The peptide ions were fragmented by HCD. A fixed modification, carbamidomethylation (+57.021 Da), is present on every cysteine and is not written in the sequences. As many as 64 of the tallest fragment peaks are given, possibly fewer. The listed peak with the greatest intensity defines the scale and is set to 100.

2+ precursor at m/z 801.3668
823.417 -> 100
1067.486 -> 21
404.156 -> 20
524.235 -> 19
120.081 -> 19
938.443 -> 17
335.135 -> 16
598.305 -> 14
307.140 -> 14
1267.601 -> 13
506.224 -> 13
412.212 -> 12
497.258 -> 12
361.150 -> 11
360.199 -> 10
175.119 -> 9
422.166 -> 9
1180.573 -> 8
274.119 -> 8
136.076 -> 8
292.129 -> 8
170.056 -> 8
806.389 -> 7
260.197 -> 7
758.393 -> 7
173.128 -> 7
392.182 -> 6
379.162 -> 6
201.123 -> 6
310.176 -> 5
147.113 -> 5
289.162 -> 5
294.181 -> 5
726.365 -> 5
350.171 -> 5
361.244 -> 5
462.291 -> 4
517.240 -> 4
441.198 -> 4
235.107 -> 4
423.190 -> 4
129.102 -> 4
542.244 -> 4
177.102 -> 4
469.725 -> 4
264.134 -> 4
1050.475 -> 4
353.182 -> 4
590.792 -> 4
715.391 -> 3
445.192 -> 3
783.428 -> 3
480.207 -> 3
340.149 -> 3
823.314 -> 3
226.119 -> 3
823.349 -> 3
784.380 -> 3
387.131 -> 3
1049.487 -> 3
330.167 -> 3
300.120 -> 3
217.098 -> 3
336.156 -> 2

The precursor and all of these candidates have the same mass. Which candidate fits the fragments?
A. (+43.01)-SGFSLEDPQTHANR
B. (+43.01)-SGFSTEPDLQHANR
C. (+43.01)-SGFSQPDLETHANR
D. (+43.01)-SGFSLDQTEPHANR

Candidate A, (+43.01)-SGFSLEDPQTHANR.

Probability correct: 99%
Peak annotations: y1 at 175.119 | y2 at 289.162 | y3 at 360.199 | y4 at 497.258 | y5 at 598.305 | y6 at 726.365 | y7 at 823.417 | y7++ at 412.212 | y8 at 938.443 | y8++ at 469.725 | y9 at 1067.486 | y10 at 1180.573 | y10++ at 590.792 | y11 at 1267.601 | b3 at 335.135 | b4 at 422.166 | y7-NH3 at 806.389 | b2-H2O at 170.056 | b4-H2O at 404.156 | b5-H2O at 517.240 | a3 at 307.140 | SL-CO internal at 173.128 | SL internal at 201.123 | FS-H2O internal at 217.098 | PQ internal at 226.119 | FS internal at 235.107 | GFS-H2O internal at 274.119 | GFS internal at 292.129 | SLE internal at 330.167 | SLED internal at 445.192 | imm F at 120.081